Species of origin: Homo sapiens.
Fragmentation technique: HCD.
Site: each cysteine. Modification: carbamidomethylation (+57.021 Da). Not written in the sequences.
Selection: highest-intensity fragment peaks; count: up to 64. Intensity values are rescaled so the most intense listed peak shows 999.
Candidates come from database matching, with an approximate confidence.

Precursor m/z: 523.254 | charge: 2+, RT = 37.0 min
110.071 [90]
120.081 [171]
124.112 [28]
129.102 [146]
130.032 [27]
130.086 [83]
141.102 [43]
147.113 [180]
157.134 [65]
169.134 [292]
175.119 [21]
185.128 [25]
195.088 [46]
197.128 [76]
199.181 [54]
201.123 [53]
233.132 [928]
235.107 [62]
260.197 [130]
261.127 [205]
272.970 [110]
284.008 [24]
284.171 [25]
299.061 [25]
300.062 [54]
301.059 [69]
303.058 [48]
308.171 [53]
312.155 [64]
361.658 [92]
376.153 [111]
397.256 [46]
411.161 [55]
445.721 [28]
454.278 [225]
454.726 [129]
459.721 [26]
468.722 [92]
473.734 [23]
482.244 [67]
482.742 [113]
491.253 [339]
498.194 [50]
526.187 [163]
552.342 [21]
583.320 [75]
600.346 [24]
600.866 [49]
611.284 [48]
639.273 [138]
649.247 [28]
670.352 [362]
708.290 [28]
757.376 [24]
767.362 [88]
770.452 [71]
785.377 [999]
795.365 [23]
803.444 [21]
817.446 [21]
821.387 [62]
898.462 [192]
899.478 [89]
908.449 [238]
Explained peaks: 147.11 is y(1) | 260.20 is y(2) | 397.26 is y(3) | 454.28 is y(4) | 583.32 is y(5) | 670.35 is y(6) | 785.38 is y(7) | 898.46 is y(8) | 261.13 is b(2) | 376.15 is b(3) | 649.25 is b(6) | 129.10 is y(1)-18 | 130.09 is y(1)-17 | 767.36 is y(7)-18 | 197.13 is b(2)-64 | 312.16 is b(3)-64 | 233.13 is a(2) | 491.25 is precursor-64^2+ | 195.09 is int GH | 308.17 is int GHI | 411.16 is int SEGH | 110.07 is imm(H)
Candidate: M[Oxidation]LDSEGHIK (very strong)
Calculated mass: 1044.4910 Da
Neutral mass: 1044.493 Da
Order not shown by the fragments: none